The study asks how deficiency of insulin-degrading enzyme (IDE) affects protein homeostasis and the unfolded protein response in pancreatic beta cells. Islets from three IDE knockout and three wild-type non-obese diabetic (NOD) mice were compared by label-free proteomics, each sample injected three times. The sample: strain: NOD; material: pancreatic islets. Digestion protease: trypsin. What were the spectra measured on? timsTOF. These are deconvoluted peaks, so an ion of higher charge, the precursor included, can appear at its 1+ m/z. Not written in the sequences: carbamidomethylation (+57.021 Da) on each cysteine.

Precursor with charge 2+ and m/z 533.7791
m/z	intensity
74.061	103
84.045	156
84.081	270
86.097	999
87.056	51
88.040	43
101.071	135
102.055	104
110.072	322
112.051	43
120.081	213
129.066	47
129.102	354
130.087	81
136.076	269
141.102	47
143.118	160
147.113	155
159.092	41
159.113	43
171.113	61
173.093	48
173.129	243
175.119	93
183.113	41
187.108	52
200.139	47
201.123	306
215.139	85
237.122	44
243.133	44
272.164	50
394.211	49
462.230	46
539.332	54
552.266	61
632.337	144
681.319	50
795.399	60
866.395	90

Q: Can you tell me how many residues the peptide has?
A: 10 residues.

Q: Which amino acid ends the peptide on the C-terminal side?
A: Arginine (R)

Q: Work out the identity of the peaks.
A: 86.097 is imm. L/I | 136.076 is imm. Y | 143.118 is a2+ | 84.045 is imm. E-H2O | 632.337 is y6+ | 102.055 is imm. E | 74.061 is imm. T | 175.119 is y1+ | 171.113 is b2+ | 795.399 is y7+ | 272.164 is b3+ | 462.230 is y4+

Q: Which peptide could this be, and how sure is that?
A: LGTYGLAESR (confidence 0.99)

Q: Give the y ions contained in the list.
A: y1, y4, y6 and y7.

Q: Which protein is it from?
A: Solute carrier family 25 member 35 (Slc25a35, Q5SWT3), residues 81 to 90.

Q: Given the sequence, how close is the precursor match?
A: The calculated m/z is 533.7800, so the error is -1.7 ppm.

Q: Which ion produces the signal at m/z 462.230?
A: m/z 462.230, ion y4+, the last 4 residues (AESR), charge 1+.